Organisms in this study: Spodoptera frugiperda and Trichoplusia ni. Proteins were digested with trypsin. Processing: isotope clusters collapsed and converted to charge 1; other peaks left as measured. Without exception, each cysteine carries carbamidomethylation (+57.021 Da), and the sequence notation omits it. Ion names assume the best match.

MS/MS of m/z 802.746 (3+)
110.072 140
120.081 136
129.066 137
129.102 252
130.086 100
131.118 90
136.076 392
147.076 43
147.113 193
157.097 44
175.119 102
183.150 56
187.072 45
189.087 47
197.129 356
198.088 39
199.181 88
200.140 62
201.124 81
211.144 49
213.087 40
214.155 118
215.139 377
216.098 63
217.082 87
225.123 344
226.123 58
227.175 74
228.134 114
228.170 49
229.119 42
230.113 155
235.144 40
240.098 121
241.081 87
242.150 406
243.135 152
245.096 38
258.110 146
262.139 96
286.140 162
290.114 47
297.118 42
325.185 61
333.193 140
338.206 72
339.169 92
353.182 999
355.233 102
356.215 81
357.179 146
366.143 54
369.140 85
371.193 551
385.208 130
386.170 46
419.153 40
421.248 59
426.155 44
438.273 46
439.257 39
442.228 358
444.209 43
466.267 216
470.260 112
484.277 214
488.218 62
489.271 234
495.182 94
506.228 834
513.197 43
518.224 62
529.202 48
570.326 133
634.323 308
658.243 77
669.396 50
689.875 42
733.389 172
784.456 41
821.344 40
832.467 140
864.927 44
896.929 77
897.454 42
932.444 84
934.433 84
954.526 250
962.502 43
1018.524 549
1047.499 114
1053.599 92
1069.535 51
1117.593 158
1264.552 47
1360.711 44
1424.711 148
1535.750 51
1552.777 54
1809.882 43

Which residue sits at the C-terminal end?
K = lysine.

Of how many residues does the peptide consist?
21 amino acid residues.

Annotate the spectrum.
- b3-H2O, 353.18
- y4, 506.23
- b3, 371.19
- y9, 1018.52
- int(LQ), 242.15
- Y immonium, 136.08
- a2, 215.14
- y4-CH4SO, 442.23
- b2-H2O, 225.12
- y5, 634.32
- y1-H2O, 129.10
- y9-CH4SO, 954.53
- b4-H2O, 466.27
- b4, 484.28
- y1, 147.11
- y6, 733.39
- int(VGE), 286.14
- y10, 1117.59
- int(QE-CO), 230.11
- b2, 243.14
- y13, 1424.71
- int(QE), 258.11
- y7, 832.47
- y5-CH4SO, 570.33
- int(VGEV), 385.21
- int(QE-H2O), 240.10
- int(LQ-CO), 214.16
- int(LQL), 355.23
- y1-NH3, 130.09
- y2, 262.14
- y10-CH4SO, 1053.60
- int(LL-CO), 199.18
- int(EV-CO), 201.12
- y16-NH3++, 896.93
- int(LL), 227.18
- y4-H2O, 488.22
- y14, 1552.78
- y14-NH3, 1535.75
- y6-CH4SO, 669.40
- int(VK), 228.17
- int(QEQ), 386.17
- int(GE), 187.07
- y13-CH4SO, 1360.71
- int(VG), 157.10
- y16, 1809.88
- int(EV), 229.12
- int(PM(+15.99)), 245.10

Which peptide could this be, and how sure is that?
#1 ELQLLQEQGSYVGEVVKPM(+15.99)DK - good

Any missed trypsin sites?
No, none.

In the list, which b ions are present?
b2, b3 and b4.

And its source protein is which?
26S proteasome regulatory subunit 8 (SFRICE_024329, A0A2H1WC68, Spodoptera frugiperda), residues 58 to 78 (not unique: other genes encoding it, 1).

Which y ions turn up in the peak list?
y1, y2, y4, y5, y6, y7, y9, y10, y13, y14 and y16.